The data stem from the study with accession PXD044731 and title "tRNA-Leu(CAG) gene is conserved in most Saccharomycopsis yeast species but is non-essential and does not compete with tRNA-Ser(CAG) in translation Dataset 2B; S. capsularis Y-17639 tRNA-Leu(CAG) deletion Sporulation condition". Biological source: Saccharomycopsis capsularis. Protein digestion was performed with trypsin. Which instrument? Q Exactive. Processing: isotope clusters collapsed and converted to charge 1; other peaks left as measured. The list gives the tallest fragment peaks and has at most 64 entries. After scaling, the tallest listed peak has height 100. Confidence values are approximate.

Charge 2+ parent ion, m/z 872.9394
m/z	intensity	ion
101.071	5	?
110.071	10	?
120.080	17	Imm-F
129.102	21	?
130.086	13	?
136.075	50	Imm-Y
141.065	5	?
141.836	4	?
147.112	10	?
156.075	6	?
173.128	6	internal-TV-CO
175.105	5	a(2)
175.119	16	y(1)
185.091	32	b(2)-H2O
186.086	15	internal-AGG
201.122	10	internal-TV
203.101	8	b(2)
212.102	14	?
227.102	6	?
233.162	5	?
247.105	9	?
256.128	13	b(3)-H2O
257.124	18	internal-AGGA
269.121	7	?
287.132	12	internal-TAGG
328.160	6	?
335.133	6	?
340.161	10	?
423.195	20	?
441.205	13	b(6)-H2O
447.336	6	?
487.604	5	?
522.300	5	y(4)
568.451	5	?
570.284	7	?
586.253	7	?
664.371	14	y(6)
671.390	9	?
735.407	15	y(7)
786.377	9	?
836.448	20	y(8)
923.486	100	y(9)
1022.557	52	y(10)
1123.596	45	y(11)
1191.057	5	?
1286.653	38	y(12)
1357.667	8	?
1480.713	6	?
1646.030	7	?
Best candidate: TTAGGAYTVSTAAAFTVR (prob. 90%)
Mods: none
Formula: C76H121N21O26
Matched intensity: 69%
Cleavages seen: 10 of 17
Protein match: Ribosomal 60S subunit protein L43B (DASC09_003020, A0AAV5QE85)
Location: 71-88
Precursor neutral mass: 1743.864 Da
Stretches of unproven order: A3-A6, F15-V17